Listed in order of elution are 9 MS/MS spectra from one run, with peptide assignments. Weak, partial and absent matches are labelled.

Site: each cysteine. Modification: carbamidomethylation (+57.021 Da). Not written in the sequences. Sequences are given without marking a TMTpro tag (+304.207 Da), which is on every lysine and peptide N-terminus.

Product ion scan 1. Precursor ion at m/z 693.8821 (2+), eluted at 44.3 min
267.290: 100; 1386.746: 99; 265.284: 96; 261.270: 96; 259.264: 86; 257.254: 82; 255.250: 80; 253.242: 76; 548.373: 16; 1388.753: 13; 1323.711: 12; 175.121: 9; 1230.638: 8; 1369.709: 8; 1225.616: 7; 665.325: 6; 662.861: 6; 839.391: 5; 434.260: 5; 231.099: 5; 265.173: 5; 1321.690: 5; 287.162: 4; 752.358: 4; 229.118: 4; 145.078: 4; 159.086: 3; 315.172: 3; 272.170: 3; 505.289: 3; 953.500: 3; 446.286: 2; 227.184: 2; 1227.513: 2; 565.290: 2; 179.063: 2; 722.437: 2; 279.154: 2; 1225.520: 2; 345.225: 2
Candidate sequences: {"EACSSPK": "90%"}
PTMs: only the fixed ones | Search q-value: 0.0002
Peak assignments:
| m/z | ion |
|---|---|
| 1386.746 | parent |
| 548.373 | y2 |
| 665.325 | b3 |
| 839.391 | b5 |
| 434.260 | b1 |
| 752.358 | b4 |
| 505.289 | b2 |
| 953.500 | y6 |
| 722.437 | y4 |

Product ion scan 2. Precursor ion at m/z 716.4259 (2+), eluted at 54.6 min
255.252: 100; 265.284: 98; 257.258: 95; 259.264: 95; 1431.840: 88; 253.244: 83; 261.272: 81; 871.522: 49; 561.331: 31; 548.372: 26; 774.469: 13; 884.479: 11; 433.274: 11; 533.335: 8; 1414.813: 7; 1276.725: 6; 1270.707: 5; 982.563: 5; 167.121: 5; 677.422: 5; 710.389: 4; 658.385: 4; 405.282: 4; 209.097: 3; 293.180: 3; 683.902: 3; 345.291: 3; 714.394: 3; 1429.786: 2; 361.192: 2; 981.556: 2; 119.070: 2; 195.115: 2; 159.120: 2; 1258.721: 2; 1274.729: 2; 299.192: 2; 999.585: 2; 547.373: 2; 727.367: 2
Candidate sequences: {"QQPPEPK": "99%"}
PTMs: only the fixed ones | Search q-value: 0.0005
Peak assignments:
| m/z | ion |
|---|---|
| 1431.840 | parent |
| 871.522 | y5 |
| 561.331 | b2 |
| 548.372 | y2 |
| 774.469 | y4 |
| 884.479 | b5 |
| 433.274 | b1 |
| 533.335 | a2 |
| 982.563 | y6-NH3 |
| 677.422 | y3 |
| 658.385 | b3 |
| 405.282 | a1 |
| 999.585 | y6 |

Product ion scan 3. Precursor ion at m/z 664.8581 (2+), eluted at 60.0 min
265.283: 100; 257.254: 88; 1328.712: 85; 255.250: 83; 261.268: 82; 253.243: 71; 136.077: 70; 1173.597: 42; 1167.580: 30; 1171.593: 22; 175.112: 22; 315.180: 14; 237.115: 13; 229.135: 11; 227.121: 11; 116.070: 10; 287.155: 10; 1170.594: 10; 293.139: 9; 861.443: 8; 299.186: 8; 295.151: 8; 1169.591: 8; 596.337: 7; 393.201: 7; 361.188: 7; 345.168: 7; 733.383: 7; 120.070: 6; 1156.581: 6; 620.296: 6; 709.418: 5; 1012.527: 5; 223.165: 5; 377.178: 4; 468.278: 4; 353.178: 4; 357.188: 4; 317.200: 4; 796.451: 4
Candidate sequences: {"YQLSSEAAR": "90%"}
PTMs: only the fixed ones | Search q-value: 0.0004
Peak assignments:
| m/z | ion |
|---|---|
| 1328.712 | parent |
| 136.077 | immonium Y |
| 861.443 | y8 |
| 596.337 | b2 |
| 733.383 | y7 |
| 620.296 | y6 |
| 709.418 | b3 |
| 1012.527 | b6 |
| 468.278 | b1 |
| 796.451 | b4 |

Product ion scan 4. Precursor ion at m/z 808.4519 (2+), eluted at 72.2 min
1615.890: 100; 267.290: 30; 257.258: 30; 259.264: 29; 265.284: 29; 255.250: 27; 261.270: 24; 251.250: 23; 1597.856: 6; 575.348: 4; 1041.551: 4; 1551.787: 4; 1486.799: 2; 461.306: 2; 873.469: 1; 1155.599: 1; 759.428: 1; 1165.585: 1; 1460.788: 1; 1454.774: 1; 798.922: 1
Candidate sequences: {"GVNPSNYEK": "90%"}
PTMs: only the fixed ones | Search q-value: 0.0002
Peak assignments:
| m/z | ion |
|---|---|
| 1615.890 | parent |
| 575.348 | b3 |
| 1041.551 | y6 |
| 461.306 | b2 |
| 873.469 | b6 |
| 1155.599 | y7 |
| 759.428 | b5 |
| 1165.585 | b8 |

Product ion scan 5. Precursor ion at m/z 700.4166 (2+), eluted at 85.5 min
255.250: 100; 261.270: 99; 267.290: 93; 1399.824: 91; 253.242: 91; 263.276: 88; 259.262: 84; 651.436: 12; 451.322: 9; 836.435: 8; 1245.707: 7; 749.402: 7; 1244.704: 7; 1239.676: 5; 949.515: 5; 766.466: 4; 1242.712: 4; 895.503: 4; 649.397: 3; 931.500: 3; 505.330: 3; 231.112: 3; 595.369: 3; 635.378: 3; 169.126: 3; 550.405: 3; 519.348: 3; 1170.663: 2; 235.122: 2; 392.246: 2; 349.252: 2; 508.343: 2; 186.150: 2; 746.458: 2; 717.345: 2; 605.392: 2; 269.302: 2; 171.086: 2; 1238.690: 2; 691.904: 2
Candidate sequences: {"SIEDSIK": "90%"}
PTMs: only the fixed ones | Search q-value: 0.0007
Peak assignments:
| m/z | ion |
|---|---|
| 1399.824 | parent |
| 651.436 | y3 |
| 451.322 | y1 |
| 836.435 | b5 |
| 749.402 | b4 |
| 949.515 | b6 |
| 766.466 | y4 |
| 895.503 | y5 |
| 931.500 | b6-H2O |
| 505.330 | b2 |
| 392.246 | b1 |
| 691.904 | parent-NH3++ |

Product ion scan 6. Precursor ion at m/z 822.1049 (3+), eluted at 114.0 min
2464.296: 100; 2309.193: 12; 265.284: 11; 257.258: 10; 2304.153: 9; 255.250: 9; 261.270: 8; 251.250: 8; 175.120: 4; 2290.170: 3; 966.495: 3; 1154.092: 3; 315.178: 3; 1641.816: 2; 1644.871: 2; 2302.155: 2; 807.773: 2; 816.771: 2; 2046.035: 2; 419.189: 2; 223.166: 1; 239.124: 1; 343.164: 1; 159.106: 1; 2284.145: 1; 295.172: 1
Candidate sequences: {"IDGNLVIRPYTPVTSDEDR": "60%"}
Peak assignments:
| m/z | ion |
|---|---|
| 2464.296 | parent |
| 175.120 | y1 |
| 2290.170 | b18 |
| 966.495 | y17++ |
| 419.189 | y3 |

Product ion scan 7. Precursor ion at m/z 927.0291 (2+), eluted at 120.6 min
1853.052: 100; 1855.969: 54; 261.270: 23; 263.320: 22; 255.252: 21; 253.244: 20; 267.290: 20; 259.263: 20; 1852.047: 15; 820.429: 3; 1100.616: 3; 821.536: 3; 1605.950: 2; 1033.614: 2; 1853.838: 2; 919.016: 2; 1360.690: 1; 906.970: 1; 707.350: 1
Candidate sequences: {"TDDALPDGLSLK": "90%"}
PTMs: only the fixed ones | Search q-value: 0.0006
Peak assignments:
| m/z | ion |
|---|---|
| 1853.052 | parent |
| 820.429 | b5 |
| 821.536 | y5 |
| 1033.614 | y7 |
| 707.350 | b4 |

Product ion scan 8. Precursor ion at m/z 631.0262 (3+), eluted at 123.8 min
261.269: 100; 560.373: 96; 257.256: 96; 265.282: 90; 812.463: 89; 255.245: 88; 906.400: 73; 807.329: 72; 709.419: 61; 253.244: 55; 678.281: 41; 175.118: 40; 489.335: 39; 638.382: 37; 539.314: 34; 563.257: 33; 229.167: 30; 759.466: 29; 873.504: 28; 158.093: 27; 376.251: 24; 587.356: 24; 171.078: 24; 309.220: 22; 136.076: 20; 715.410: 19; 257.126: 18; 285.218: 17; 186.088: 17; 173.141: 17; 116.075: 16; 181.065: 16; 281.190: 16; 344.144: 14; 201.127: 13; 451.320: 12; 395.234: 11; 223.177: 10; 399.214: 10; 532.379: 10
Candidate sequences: {"AYVAVDGVPQGILER": "99%"}
PTMs: only the fixed ones | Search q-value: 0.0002
Peak assignments:
| m/z | ion |
|---|---|
| 812.463 | y7 |
| 709.419 | b4 |
| 175.118 | y1 |
| 638.382 | b3 |
| 539.314 | b2 |
| 158.093 | y1-NH3 |
| 376.251 | b1 |
| 587.356 | y5 |
| 136.076 | immonium Y |
| 715.410 | y6 |
Likely also present: ALAAQNIVEDMEQR (3+, m/z 631.33): b2 489.335, b3 560.373, y4 563.257, b5 759.466, y6 807.329, b6 873.504, y7 906.400

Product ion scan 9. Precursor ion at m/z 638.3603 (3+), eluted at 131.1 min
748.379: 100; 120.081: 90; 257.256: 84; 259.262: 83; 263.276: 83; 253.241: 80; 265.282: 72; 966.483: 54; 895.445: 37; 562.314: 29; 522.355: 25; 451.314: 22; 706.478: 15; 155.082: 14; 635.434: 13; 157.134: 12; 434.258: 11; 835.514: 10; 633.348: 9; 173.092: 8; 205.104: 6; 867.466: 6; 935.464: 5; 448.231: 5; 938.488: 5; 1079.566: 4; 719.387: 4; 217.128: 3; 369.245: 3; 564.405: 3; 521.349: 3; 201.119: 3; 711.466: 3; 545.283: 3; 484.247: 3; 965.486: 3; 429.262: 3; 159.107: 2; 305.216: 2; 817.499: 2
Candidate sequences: {"EGIDSEIGPFIK": "90%"}
PTMs: only the fixed ones | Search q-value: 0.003
Peak assignments:
| m/z | ion |
|---|---|
| 120.081 | immonium F |
| 451.314 | y1 |
| 434.258 | b1 |
| 935.464 | b6 |
| 719.387 | b4 |
| 564.405 | y2 |
| 711.466 | y3 |
| 305.216 | cleaved tag |
Likely also present: EQADFAIEALAK (3+, m/z 638.70): y2 522.355, b2 562.314, b3 633.348, y4 706.478, b4 748.379, y5 835.514, b5 895.445, b6 966.483, b7 1079.566

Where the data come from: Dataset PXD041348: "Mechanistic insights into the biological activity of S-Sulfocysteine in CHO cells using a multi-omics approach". Source organism: Cricetulus griseus. Recorded for this sample: run type: fraction series; strain: CHO-K1 GS; material: cells; extract: tryptic peptides, high pH reversed-phase fraction; fraction: fraction 2. Proteolysis: trypsin. The instrument in this experiment was timsTOF Pro.